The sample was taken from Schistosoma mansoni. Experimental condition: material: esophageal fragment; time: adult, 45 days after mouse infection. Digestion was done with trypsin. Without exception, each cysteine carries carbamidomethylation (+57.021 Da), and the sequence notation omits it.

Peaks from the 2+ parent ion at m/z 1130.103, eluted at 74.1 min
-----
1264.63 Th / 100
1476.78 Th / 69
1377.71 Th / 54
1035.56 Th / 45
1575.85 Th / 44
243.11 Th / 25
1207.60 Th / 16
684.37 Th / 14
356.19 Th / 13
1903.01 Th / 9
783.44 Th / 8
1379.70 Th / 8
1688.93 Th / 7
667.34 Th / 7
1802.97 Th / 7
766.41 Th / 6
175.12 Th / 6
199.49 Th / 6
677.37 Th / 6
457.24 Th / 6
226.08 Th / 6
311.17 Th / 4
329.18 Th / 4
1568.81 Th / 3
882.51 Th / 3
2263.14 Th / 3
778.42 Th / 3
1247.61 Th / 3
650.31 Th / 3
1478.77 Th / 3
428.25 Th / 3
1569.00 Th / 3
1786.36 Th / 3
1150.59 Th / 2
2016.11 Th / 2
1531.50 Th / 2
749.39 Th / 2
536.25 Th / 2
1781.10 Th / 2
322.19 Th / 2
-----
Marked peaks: 175.12 (y1), 322.19 (y2), 677.37 (y6), 778.42 (y7), 1035.56 (y10), 1150.59 (y11), 1207.60 (y12), 1264.63 (y13), 1377.71 (y14), 1476.78 (y15), 1575.85 (y16), 1688.93 (y17), 1802.97 (y18), 243.11 (b2), 356.19 (b3), 457.24 (b4), 684.37 (b6), 783.44 (b7), 882.51 (b8), 1247.61 (y13-NH3), 226.08 (b2-NH3), 667.34 (b6-NH3), 766.41 (b7-NH3), 311.17 (int. ITN-H2O), 329.18 (int. ITN), 428.25 (int. TNLV)
Peptide call: NQITNLVVIGGDGSLTGANLFR
Probability: 99%
PTMs: none; Calculated monoisotopic mass: 2258.2019 Da; Explained intensity: 90%; Backbone bonds with an ion: 15 of 21; Stretches of unproven order: N1-Q2, G13-L15, G17-L20